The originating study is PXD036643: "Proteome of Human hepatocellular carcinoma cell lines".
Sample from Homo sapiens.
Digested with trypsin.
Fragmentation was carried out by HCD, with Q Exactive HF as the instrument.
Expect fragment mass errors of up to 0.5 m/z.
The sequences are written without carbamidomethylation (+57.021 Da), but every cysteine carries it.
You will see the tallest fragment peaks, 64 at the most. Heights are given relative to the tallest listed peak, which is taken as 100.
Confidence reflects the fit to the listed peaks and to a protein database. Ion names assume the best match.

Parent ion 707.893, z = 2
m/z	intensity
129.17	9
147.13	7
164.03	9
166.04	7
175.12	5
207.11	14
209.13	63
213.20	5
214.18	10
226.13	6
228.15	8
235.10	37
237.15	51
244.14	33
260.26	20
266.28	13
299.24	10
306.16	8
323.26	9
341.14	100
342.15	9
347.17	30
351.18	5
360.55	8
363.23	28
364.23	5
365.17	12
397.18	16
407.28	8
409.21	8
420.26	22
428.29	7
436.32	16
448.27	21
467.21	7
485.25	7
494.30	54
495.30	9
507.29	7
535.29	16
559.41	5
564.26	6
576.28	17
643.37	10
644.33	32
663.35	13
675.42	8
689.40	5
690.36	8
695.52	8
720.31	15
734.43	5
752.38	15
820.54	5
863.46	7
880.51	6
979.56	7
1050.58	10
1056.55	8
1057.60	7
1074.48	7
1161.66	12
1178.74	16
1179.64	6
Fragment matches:
m/z 147.13: y1 +K
m/z 244.14: y2 +P
m/z 341.14: y3 +P
m/z 428.29: y4 +S
m/z 485.25: y5 +G
m/z 695.52: y7 +PL
m/z 752.38: y8 +G
m/z 880.51: y9 +Q
m/z 979.56: y10 +V
m/z 1050.58: y11 +A
m/z 1178.74: y12 +Q
m/z 237.15: b2 +HV
m/z 365.17: b3 +Q
m/z 436.32: b4 +A
m/z 535.29: b5 +V
m/z 663.35: b6 +Q
m/z 720.31: b7 +G
m/z 409.21: b8++ +P
m/z 494.30: b10++ +LG
m/z 1074.48: b11 +S
m/z 129.17: y1-H2O
m/z 226.13: y2-H2O
m/z 323.26: y3-H2O
m/z 467.21: y5-H2O
m/z 734.43: y8-H2O
m/z 863.46: y9-NH3
m/z 1161.66: y12-NH3
m/z 347.17: b3-H2O
m/z 1056.55: b11-H2O
m/z 209.13: a2
m/z 507.29: a5
m/z 1179.64: y12 isotope
ID: HVQAVQGPLGSPPK
Estimated confidence: confident
Molecular formula: C63H103N19O18 | Calculated monoisotopic mass: 1413.7728 Da | Protein: Plectin (PLEC, Q15149) | Location: 115-128 | Taxon: Homo sapiens | Neutral mass: 1413.771 Da | Specificity: one end was not made by the enzyme